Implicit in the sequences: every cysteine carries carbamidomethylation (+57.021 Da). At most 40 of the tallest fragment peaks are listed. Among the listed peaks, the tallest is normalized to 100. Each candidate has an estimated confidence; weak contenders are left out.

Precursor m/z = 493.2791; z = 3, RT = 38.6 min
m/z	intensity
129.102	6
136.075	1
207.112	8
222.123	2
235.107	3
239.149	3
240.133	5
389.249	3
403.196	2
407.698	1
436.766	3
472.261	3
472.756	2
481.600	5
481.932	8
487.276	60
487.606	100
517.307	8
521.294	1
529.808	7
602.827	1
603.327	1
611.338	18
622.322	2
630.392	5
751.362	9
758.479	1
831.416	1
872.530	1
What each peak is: 389.25 y3+, 517.31 y4+, 630.39 y5+, 758.48 y6+, 872.53 y7+, 436.77 y7++, 529.81 y8++, 611.34 y9++, 521.29 y8-NH3++, 602.83 y9-NH3++, 239.15 b2-H2O+, 240.13 b2-NH3+, 403.20 b3-NH3+, 831.42 b6-NH3+, 472.26 b7-H2O++, 472.76 b7-NH3++, 487.28 prec-H2O+++, 487.61 prec-NH3+++, 136.08 imm(Y), 603.33 y9-NH3++ isotope
Assignment: QKYWNKLQTLR
Estimated probability: 99%
Lower-ranked matches: none
Mass error: -3.2 ppm; Bonds covered: 7 of 10; Measured neutral mass: 1476.815 Da

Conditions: Taxonomy: Homo sapiens. Proteins were cut into peptides with trypsin. The fragments were produced by HCD.